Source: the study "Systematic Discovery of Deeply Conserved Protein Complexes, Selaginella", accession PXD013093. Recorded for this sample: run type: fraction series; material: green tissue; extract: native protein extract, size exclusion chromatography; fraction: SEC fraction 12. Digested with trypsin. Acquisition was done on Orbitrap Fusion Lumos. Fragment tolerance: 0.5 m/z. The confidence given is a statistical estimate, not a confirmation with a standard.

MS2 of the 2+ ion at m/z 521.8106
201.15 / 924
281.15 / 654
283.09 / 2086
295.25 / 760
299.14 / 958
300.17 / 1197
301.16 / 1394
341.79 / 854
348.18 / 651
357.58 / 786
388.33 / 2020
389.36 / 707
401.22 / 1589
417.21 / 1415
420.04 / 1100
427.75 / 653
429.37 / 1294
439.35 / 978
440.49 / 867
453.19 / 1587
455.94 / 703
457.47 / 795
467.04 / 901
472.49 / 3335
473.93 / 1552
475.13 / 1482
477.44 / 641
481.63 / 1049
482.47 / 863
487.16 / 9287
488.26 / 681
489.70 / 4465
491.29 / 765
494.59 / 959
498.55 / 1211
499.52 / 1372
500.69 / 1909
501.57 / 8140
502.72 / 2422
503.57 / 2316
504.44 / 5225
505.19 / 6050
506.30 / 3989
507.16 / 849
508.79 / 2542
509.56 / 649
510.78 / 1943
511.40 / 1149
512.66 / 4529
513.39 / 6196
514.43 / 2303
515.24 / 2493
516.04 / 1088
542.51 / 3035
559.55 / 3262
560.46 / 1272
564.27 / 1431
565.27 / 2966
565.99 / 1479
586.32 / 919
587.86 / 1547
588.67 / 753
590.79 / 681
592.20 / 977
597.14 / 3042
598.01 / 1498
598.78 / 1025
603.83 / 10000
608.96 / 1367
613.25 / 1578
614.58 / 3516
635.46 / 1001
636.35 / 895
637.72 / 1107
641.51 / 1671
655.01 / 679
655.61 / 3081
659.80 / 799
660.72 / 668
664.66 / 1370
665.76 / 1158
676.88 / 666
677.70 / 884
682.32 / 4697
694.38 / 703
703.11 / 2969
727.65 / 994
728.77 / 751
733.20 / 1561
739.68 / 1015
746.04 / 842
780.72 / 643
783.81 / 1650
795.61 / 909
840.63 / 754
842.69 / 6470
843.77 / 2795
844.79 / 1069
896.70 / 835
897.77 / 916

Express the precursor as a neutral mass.
Take the m/z, subtract 1.00728, multiply what remains by 2, and you get 1041.607 Da.

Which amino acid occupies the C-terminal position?
Lysine [K].

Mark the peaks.
388.33: y3 +QLK; 501.57: y4 +L; 614.58: y5 +L; 727.65: y6 +L; 842.69: y7 +D; 201.15: b2 +AE; 429.37: b4 +DL; 542.51: b5 +L; 655.61: b6 +L; 896.70: b8 +QL; 512.66: prec-H2O²⁺; 389.36: y3 isotope; 502.72: y4 isotope; 843.77: y7 isotope

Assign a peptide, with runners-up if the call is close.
{"AEDLLLQLK": "99%"}